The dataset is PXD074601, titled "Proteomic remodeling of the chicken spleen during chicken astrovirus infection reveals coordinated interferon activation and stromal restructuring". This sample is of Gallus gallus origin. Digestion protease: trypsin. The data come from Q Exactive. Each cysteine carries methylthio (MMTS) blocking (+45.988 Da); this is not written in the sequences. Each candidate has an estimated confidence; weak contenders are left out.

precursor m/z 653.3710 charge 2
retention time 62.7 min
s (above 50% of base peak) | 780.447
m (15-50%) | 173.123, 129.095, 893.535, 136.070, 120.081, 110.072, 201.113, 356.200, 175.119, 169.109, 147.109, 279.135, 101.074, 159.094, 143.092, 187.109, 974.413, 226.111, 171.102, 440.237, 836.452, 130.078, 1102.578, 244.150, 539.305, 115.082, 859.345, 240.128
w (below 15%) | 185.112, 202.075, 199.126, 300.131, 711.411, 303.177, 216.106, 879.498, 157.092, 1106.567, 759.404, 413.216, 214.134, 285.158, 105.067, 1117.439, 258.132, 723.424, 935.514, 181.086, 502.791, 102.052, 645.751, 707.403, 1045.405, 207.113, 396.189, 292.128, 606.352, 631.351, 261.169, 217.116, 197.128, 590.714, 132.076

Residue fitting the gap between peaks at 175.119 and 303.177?
The step is 128.058; glutamine (Q) has residue mass 128.059 and matches it.

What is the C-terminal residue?
R (arginine).

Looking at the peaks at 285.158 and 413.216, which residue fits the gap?
They sit 128.058 apart, and that matches glutamine (Q) (residue mass 128.059).

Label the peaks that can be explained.
110.07 -> imm. H, 175.12 -> y1, 285.16 -> b3, 300.13 -> GNQ internal, 303.18 -> y2, 396.19 -> b4-NH3, 413.22 -> b4, 440.24 -> y3, 502.79 -> y9-NH3++, 539.31 -> y4, 723.42 -> y6, 780.45 -> y7, 893.54 -> y8

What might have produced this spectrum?
IGNQLGALVHQR - 99%

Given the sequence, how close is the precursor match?
That is an error of -3.0 ppm, since the calculated m/z is 653.3729.

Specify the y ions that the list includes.
y1, y2, y3, y4, y6, y7 and y8.